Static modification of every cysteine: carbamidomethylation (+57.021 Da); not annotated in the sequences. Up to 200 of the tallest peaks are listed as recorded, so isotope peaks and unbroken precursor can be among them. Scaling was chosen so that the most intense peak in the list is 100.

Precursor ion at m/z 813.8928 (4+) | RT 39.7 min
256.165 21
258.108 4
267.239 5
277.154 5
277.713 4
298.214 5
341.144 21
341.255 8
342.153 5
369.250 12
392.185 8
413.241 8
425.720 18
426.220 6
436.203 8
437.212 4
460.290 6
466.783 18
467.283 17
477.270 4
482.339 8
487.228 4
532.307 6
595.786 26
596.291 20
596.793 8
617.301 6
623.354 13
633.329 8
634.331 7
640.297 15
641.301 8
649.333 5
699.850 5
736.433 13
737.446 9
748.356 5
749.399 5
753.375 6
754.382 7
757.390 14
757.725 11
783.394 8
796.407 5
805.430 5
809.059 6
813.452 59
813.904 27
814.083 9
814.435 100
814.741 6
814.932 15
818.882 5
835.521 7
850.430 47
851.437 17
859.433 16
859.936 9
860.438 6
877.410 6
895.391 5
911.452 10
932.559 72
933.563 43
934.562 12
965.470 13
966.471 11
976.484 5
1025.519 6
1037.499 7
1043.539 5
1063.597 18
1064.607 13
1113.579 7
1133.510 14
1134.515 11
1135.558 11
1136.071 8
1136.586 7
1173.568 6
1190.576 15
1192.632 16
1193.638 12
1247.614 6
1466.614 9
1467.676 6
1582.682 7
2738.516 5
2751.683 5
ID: LAALLDPDSFEEFDKELEPQDPLGFSDSK - fairly confident, 90%
Modifications: none; Monoisotopic mass: 3251.5398 Da; Precursor mass error: +0.7 ppm; Bond coverage: 11 of 28; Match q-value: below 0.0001; Protein's organism: Myxococcus xanthus; Precursor neutral mass: 3251.542 Da; Stretches of unproven order: L1-A3, D6-F10, F13-E18, P19-Q20, G24-F25, S26-K29
Assignments:
m/z 850.430: y8
m/z 595.786: y11^2
m/z 256.165: b3
m/z 341.144: int. PQD
m/z 596.291: y11^2 isotope
m/z 425.720: y8^2
m/z 851.437: y8 isotope
m/z 640.297: y6
m/z 1190.576: y11
m/z 965.470: y9
m/z 369.250: b4
m/z 1135.558: b20-18^2
m/z 966.471: y9 isotope
m/z 641.301: y6 isotope
m/z 341.255: a4
m/z 596.793: y11^2 2nd isotope
m/z 482.339: b5
m/z 413.241: int. ALLD
m/z 436.203: y4
m/z 753.375: y7
m/z 426.220: y8^2 isotope
m/z 1025.519: b10-18
m/z 298.214: int. ALL
m/z 976.484: y17^2
m/z 1043.539: b10

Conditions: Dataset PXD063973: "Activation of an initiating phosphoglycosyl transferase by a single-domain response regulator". organism=Myxococcus xanthus DK 1622. Cleavage enzyme: trypsin. Fragmentation by HCD; spectra measured on Orbitrap Exploris 480.